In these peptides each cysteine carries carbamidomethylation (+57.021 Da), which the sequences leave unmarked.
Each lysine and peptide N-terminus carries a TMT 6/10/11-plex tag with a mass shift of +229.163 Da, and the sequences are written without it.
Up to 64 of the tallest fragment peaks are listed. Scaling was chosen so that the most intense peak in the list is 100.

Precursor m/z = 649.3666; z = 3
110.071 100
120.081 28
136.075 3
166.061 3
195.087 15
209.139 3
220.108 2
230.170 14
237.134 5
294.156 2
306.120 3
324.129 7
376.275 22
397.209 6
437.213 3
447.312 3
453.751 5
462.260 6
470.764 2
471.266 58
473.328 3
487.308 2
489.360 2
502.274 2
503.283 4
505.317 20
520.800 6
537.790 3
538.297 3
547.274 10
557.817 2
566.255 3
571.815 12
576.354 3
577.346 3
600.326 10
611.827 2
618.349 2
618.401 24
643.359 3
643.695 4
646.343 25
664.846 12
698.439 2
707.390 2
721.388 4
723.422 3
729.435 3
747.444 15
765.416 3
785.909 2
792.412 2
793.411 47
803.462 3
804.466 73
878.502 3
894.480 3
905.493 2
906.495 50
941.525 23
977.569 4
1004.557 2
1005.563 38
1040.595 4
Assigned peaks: 376.275 y1; 505.317 y2; 618.401 y3; 747.444 y4; 804.466 y5; 941.525 y6; 471.266 y6^2; 1040.595 y7; 520.800 y7^2; 577.346 y8^2; 547.274 b3; 646.343 b4; 793.411 b5; 906.495 b6; 1005.563 b7; 571.815 b8^2; 600.326 b9^2; 664.846 b10^2; 721.388 b11^2; 785.909 b12^2; 487.308 y2-H2O; 729.435 y4-H2O; 462.260 y6-H2O^2; 618.349 a4; 765.416 a5; 878.502 a6; 977.569 a7; 643.359 parent-H2O^3; 643.695 parent-NH3^3; 195.087 int HG; 209.139 int VH-CO; 237.134 int VH; 294.156 int VHG; 306.120 int HGE-H2O; 324.129 int HGE; 437.213 int HGEL; 110.071 immonium H; 120.081 immonium F; 230.170 tag ion
ID: GMEVFLVHGELEK
Certainty: 99%
Theoretical neutral mass: 1945.0749 Da | Precursor mass error: +1.6 ppm | Backbone bonds with an ion: 10 of 12 | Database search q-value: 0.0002 | From protein: MBL fold metallo-hydrolase (DQK91_08175, A0A6P1ZHB3) | Taxon: Oceanidesulfovibrio marinus | Order not shown by the fragments: G1-E3

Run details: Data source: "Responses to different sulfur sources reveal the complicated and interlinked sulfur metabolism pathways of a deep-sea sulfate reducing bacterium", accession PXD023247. The sample was obtained from Oceanidesulfovibrio marinus. The sample: run type: fraction series; strain: CS1; material: cells. Digested with trypsin. Note that the data were acquired on Q Exactive Plus with HCD fragmentation.